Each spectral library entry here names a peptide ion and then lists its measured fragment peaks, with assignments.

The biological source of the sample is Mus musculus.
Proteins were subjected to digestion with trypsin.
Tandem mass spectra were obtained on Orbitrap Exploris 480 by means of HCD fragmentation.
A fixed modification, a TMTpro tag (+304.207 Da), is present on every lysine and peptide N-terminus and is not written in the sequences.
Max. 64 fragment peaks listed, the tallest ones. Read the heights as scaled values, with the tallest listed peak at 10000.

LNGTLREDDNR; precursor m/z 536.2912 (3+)
[158.0934,564] [y1-NH3]
[175.1201,2123] [y1]
[226.6076,1488]
[226.6156,836]
[230.1719,348]
[248.1956,511]
[253.1675,246]
[255.1107,422]
[272.1373,2001] [y2-NH3]
[289.1639,10000] [y2]
[305.2162,605] [whole tag]
[404.1916,1290] [y3]
[418.3012,1024] [b1]
[448.2259,540]
[448.2578,372]
[448.7462,399]
[451.3238,459]
[456.7604,500]
[457.2612,3066]
[458.2293,391]
[461.3073,282]
[465.2423,380]
[469.2371,233]
[477.2475,822]
[478.2724,692]
[479.2391,316]
[487.2775,455]
[519.2191,515] [y4]
[530.6158,347] [parent-NH3³⁺]
[532.3452,423] [b2]
[589.3679,611] [b3]
[602.3402,723] [b8²⁺]
[623.8624,273]
[630.2509,279] [y5-H2O]
[648.2628,861] [y5]
[659.8539,2305] [b9²⁺]
[690.4149,573] [b4]
[715.3521,446]
[717.3588,449]
[717.8626,796]
[722.8683,384]
[723.3655,1061]
[724.3650,1359]
[725.8707,1583]
[726.3720,2109]
[787.3334,520] [y6-NH3]
[900.4210,526] [y7-NH3]
[901.4106,288]
[914.4454,275]
[916.4506,330]
[917.4568,374] [y7]
[1047.5496,312]
[1048.5540,477]
[1058.4907,455] [y9-NH3]
[1129.5306,324]
[1146.5632,269]
[1155.5107,305]
[1156.5663,273]
[1157.5660,543]
[1158.5636,749]
[1161.5771,728]
[1162.5784,901]
[1163.5813,1321]
[1172.5361,939] [y10-NH3]
How sure: secure

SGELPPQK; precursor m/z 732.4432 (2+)
[175.1199,511]
[179.1710,126]
[226.6088,2537]
[226.6167,420]
[230.1717,982]
[232.1782,273]
[233.1818,659]
[282.8679,136]
[305.2158,834] [whole tag]
[323.1730,172] [PPQ internal]
[338.7218,190]
[341.1841,361]
[364.2534,132] [a1]
[387.2487,349] [y4²⁺]
[388.2903,341]
[392.2488,749] [b1]
[449.2710,421] [b2]
[451.3226,1368] [y1]
[469.2800,151]
[516.2963,242]
[541.3141,124]
[542.3171,161]
[544.3245,376]
[550.3184,930] [a3]
[562.3542,260] [y2-NH3]
[578.3144,4631] [b3]
[579.3822,573] [y2]
[595.3252,160]
[611.3542,455]
[612.3505,571]
[613.3514,1005]
[616.3625,323]
[617.3661,453]
[618.3700,511]
[619.3689,591]
[631.4165,130]
[656.0400,126]
[663.4034,1323] [a4]
[673.3911,251] [b4-H2O]
[676.4355,2617] [y3]
[691.3990,4424] [b4]
[714.4534,214]
[723.9383,134]
[724.3779,231]
[729.4481,146]
[755.4787,260] [y4-H2O]
[772.4854,213]
[773.4889,10000] [y4]
[788.4540,506] [b5]
[886.5754,507] [y5]
[910.5220,136]
[958.5685,125]
[1009.4958,148]
[1013.5673,198] [b7]
[1072.6407,149] [y7]
[1159.6681,267]
[1234.7233,170]
[1286.7189,145]
[1301.7487,580]
[1302.7521,1061]
[1304.7472,1104]
[1306.7556,501]
[1307.7618,819]
[1308.7640,929]
How sure: secure

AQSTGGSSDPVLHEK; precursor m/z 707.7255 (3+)
[169.1347,2517] [PV-CO internal]
[175.1202,573]
[197.1298,2046] [PV internal]
[223.1568,524] [LH-CO internal]
[226.6056,1350]
[226.6136,4399]
[230.1719,2286]
[233.1820,676]
[251.1520,1014] [LH internal]
[267.1109,732] [HE internal]
[273.1216,553]
[305.2160,1735] [whole tag]
[310.2147,699] [PVL internal]
[353.6697,851]
[359.2169,6240] [y3²⁺]
[362.6748,645]
[366.2065,985]
[376.2539,2133] [b1]
[385.1855,1149]
[386.1334,627]
[388.2904,1086]
[398.2409,587]
[404.1442,526]
[415.7599,2050] [y4²⁺]
[451.3233,9141] [y1]
[468.2805,875]
[491.2447,616]
[504.3137,2305] [b2]
[513.8210,3501] [y6²⁺]
[530.2590,537]
[534.2680,613]
[538.3562,2382]
[539.2629,1064]
[548.2670,1610]
[562.3561,1327] [y2-H2O]
[579.3864,812]
[580.3665,9561] [y2]
[591.3458,1892] [b3]
[666.4155,1401]
[674.3857,524] [b4-H2O]
[692.3942,2761] [b4]
[717.4266,8628] [y3]
[725.3846,1059]
[749.4167,1427] [b5]
[767.4647,1142]
[768.4265,1127]
[769.4294,1171]
[795.4138,753]
[806.4385,1522] [b6]
[823.4116,692]
[830.5114,2920] [y4]
[871.5162,1006]
[893.4703,1017] [b7]
[980.5122,996] [b8]
[982.5220,818]
[983.5229,996]
[1026.6335,2020] [y6]
[1077.5220,1097] [b9-H2O]
[1094.5291,657]
[1095.5310,10000] [b9]
[1198.5712,768]
[1264.6625,555]
[1291.6542,1877] [b11]
[1404.7379,765] [b12]
How sure: secure